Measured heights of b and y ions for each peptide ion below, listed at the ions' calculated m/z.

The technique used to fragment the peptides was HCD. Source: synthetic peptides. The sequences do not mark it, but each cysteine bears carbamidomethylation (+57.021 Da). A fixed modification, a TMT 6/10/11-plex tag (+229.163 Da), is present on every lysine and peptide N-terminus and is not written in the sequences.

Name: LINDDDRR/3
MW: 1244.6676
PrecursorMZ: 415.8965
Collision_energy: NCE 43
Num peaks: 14
166.114 69 y2²⁺
175.119 100 y1
223.627 73 y3²⁺
281.141 18 y4²⁺
331.220 10 y2
338.654 2 y5²⁺
343.254 81 b1
395.676 4 y6²⁺
446.247 2 y3
452.218 4 y7²⁺
456.338 17 b2
570.381 6 b3
685.408 6 b4
800.435 3 b5

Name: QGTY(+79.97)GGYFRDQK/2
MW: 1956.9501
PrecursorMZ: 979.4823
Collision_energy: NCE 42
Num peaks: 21
358.229 100 b1
376.276 41 y1
415.250 35 b2
504.334 90 y2
516.298 30 b3
600.322 2 y8²⁺
619.361 28 y3
670.305 2 b9²⁺
727.819 5 b10²⁺
759.328 4 b4
772.361 3 y10²⁺
775.462 5 y4
791.848 2 b11²⁺
800.872 6 y11²⁺
816.349 2 b5
873.371 8 b6
922.531 12 y5
1036.434 6 b7
1085.594 2 y6
1142.616 3 y7
1199.637 7 y8

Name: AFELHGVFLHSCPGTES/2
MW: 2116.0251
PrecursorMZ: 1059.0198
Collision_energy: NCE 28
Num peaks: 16
490.214 100 y5
577.318 20 b3
650.245 30 y6
690.402 21 b4
690.885 38 b10²⁺
734.401 20 b11²⁺
814.416 58 b12²⁺
827.461 19 b5
874.336 47 y8
884.483 20 b6
891.453 18 b14²⁺
983.551 20 b7
1006.499 85 b16²⁺
1130.620 24 b8
1243.704 33 b9
1380.763 30 b10

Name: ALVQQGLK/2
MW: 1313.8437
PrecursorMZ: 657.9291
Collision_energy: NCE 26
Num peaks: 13
301.207 57 b1
376.276 70 y1
414.291 83 b2
513.360 98 b3
546.381 74 y3
641.418 51 b4
674.440 48 y4
769.477 52 b5
802.498 100 y5
826.498 16 b6
901.567 64 y6
939.582 42 b7
1014.651 59 y7

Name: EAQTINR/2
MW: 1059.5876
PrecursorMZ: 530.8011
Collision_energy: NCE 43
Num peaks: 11
175.119 100 y1
289.162 11 y2
359.213 39 b1
402.246 15 y3
430.250 32 b2
503.294 10 y4
558.308 65 b3
631.352 20 y5
659.356 80 b4
702.389 49 y6
772.440 16 b5

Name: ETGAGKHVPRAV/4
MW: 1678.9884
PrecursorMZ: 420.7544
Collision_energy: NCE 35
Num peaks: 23
118.086 1 y1
221.642 2 y4²⁺
339.706 6 y6²⁺
345.224 3 y3
359.213 9 b1
364.900 1 y8³⁺
380.557 24 b7³⁺
413.580 3 b8³⁺
441.268 1 y11³⁺
442.277 100 y4
460.260 5 b2
501.803 99 b6²⁺
517.282 20 b3
541.346 15 y5
546.846 7 y8²⁺
570.332 18 b7²⁺
582.364 2 y9²⁺
588.319 4 b4
610.875 2 y10²⁺
619.867 1 b8²⁺
645.341 3 b5
661.399 2 y11²⁺
678.405 4 y6

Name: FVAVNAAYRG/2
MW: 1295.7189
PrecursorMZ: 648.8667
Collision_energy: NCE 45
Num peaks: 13
232.140 16 y2
377.239 56 b1
395.204 9 y3
466.241 7 y4
476.307 45 b2
537.278 10 y5
547.344 100 b3
646.413 50 b4
651.321 8 y6
760.456 44 b5
821.426 11 y8
831.493 23 b6
920.495 9 y9

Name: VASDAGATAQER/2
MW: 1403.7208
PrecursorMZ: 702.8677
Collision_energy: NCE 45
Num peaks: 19
175.119 100 y1
304.162 10 y2
329.239 65 b1
400.276 31 b2
432.220 8 y3
487.308 10 b3
503.257 12 y4
602.335 79 b4
604.305 8 y5
673.372 24 b5
675.342 7 y6
730.393 60 b6
732.363 12 y7
801.430 32 b7
803.401 97 y8
902.478 16 b8
918.428 7 y9
1005.460 11 y10
1076.497 23 y11